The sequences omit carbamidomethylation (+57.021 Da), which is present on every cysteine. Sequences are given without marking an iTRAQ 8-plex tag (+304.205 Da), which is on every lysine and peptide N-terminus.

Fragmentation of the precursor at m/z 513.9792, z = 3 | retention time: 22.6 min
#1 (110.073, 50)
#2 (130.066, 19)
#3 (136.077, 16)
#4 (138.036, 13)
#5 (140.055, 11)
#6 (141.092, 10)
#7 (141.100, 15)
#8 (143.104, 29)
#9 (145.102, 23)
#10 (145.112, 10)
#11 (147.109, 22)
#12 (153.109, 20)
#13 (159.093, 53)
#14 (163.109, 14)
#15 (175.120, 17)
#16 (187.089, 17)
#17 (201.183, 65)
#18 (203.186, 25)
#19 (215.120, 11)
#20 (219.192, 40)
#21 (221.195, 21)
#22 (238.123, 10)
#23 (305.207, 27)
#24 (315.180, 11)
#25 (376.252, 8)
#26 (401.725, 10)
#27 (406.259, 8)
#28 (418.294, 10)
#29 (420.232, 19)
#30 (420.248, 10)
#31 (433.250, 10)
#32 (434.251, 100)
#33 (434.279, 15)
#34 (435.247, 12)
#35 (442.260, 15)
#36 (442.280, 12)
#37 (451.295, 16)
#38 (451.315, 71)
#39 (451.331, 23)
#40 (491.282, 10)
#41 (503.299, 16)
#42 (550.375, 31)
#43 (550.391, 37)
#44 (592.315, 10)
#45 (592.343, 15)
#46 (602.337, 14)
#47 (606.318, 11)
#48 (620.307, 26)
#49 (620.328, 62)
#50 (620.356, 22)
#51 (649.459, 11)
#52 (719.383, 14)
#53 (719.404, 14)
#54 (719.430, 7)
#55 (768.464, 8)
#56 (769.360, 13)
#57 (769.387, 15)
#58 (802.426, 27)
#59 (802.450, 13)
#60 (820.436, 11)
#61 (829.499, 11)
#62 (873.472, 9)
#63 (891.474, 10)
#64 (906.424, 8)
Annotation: y1 = 451.32, y2 = 550.39, y3 = 649.46, b1 = 434.25, b2 = 620.33, b3 = 719.40, b4 = 820.44, b5 = 891.47, b4-H2O = 802.45, b5-H2O = 873.47, a1 = 406.26, a2 = 592.34, imm. W = 159.09, cleaved tag = 305.21
Candidate: EWVTAVVK
Certainty: 0.99
Chemical formula: C58[13C]14H118N16[15N]2O18
Mass error: -8.1 ppm
Share of listed intensity explained: 34%
Backbone bonds with an ion: 7 of 7
Precursor neutral mass: 1538.916 Da

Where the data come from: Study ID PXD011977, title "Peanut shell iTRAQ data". Sampled organism(s): Arachis hypogaea. Digestion: trypsin. Acquisition was done on TripleTOF 5600.